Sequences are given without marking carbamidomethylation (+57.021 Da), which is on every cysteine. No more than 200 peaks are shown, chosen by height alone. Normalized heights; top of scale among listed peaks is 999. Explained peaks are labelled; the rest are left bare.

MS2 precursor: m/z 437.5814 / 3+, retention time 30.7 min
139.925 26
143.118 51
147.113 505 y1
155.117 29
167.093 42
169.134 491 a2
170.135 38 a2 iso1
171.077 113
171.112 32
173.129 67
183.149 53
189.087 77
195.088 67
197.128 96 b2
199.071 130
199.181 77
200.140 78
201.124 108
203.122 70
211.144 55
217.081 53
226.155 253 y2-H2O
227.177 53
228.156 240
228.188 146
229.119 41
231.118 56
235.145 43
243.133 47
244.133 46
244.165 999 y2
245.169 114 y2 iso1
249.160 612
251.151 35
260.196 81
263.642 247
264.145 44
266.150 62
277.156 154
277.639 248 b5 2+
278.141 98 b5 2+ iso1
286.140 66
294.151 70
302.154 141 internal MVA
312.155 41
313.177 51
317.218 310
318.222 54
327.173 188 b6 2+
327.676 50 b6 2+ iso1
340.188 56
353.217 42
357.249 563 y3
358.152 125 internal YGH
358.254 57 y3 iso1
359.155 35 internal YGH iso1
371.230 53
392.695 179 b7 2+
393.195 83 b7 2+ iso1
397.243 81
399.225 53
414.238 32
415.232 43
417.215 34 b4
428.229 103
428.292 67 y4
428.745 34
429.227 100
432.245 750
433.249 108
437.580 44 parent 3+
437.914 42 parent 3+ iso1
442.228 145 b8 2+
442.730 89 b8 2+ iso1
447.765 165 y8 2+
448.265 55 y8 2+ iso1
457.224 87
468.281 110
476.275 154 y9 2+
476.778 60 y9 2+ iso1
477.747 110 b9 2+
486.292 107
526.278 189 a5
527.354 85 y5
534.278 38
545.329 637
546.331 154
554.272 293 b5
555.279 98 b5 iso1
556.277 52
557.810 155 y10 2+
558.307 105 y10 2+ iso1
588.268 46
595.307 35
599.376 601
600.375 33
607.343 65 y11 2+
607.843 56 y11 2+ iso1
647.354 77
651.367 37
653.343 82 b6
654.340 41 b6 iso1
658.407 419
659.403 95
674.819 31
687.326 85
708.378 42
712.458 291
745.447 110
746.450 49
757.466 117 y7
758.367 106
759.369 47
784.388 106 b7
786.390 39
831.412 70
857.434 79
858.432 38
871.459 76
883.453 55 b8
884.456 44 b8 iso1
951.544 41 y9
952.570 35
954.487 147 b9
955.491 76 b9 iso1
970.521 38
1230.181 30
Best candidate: PVYGHVMVALPK
Confidence: 0.99
Modified residues: none; Calculated mass: 1309.7217 Da; Explained intensity: 44%; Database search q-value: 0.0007; Source protein: Beta-mannosidase (MANBA, A0A9L0TSA5); Order taken from the database: none

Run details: The sample derives from Equus caballus. Sample details: material: spermatozoa (semen pellet). The enzyme used for digestion was trypsin. How were the spectra acquired? On Q Exactive HF, using HCD.